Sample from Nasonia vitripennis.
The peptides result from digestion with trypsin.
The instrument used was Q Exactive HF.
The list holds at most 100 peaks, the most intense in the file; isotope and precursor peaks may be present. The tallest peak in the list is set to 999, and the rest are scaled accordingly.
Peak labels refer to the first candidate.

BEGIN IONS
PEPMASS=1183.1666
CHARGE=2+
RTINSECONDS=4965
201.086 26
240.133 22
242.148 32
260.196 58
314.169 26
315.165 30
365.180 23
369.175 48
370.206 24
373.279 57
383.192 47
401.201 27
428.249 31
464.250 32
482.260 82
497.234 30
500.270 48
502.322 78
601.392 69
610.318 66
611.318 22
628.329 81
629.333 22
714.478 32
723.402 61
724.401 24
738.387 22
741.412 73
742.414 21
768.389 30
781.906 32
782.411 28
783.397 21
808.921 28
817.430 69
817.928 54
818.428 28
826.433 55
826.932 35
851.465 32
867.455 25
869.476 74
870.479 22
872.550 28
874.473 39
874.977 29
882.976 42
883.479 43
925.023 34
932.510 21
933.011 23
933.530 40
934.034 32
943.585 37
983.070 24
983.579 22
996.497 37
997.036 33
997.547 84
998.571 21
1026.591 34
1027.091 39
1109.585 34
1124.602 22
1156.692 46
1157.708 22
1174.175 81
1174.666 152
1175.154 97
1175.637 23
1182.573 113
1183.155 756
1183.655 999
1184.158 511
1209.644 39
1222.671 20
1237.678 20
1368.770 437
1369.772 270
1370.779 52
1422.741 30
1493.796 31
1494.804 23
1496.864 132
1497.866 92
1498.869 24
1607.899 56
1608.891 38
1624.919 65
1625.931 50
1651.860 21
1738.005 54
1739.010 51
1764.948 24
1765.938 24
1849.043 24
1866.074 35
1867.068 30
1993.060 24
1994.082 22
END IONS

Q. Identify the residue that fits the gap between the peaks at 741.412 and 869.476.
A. The gap comes to 128.064. The residue that fits is glutamine (Q), residue mass 128.059.

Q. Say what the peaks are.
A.
  260.196 y(2) +IK
  373.279 y(3) +I
  502.322 y(4) +E
  601.392 y(5) +V
  714.478 y(6) +I
  872.550 y(8) +SA
  943.585 y(9) +A
  1156.692 y(11) +NV
  1368.770 y(13) +PD
  1496.864 y(14) +K
  1624.919 y(15) +Q
  1738.005 y(16) +L
  1866.074 y(17) +Q
  933.530 y(17)++
  983.070 y(18)++ +V
  1026.591 y(19)++ +S
  201.086 b(2) +EA
  314.169 b(3) +L
  401.201 b(4) +S
  500.270 b(5) +V
  628.329 b(6) +Q
  741.412 b(7) +L
  869.476 b(8) +Q
  1209.644 b(11) +KPD
  1422.741 b(13) +NV
  1493.796 b(14) +A
  1651.860 b(16) +SA
  826.433 b(16)++
  1764.948 b(17) +I
  882.976 b(17)++
  932.510 b(18)++ +V
  1993.060 b(19) +E
  997.036 b(19)++
  1607.899 y(15)-NH3
  1849.043 y(17)-NH3
  925.023 y(17)-NH3++
  383.192 b(4)-H2O
  482.260 b(5)-H2O
  610.318 b(6)-H2O
  723.402 b(7)-H2O
  851.465 b(8)-H2O
  738.387 b(14)-H2O++
  781.906 b(15)-H2O++
  817.430 b(16)-H2O++
  874.473 b(17)-NH3++
  1174.175 parent-H2O++
  1174.666 parent-NH3++
  242.148 internal QL
  315.165 internal SVQ
  370.206 internal QLQ
  428.249 internal LSVQ
  497.234 internal PDNVA
  611.318 b(6)-H2O isotope
  629.333 b(6) isotope
  724.401 b(7)-H2O isotope
  742.414 b(7) isotope
  782.411 b(15)-H2O++ isotope
  817.928 b(16)-H2O++ isotope
  818.428 b(16)-H2O++ 2nd isotope
  826.932 b(16)++ isotope
  870.479 b(8) isotope
  874.977 b(17)-NH3++ isotope
  883.479 b(17)++ isotope
  933.011 b(18)++ isotope
  934.034 y(17)++ isotope
  983.579 y(18)++ isotope
  1027.091 y(19)++ isotope
  1369.772 y(13) isotope
  1370.779 y(13) 2nd isotope
  1494.804 b(14) isotope
  1497.866 y(14) isotope
  1498.869 y(14) 2nd isotope
  1608.891 y(15)-NH3 isotope
  1625.931 y(15) isotope
  1739.010 y(16) isotope
  1765.938 b(17) isotope
  1867.068 y(17) isotope

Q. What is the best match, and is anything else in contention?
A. EALSVQLQKPDNVASAIVEIIK
Match confidence: 99%
Runners-up: none close

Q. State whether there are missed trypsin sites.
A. No missed cleavages.

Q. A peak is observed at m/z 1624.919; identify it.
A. The signal at m/z 1624.919 is annotated y(15): the last 15 residues (QKPDNVASAIVEIIK), charge 1+.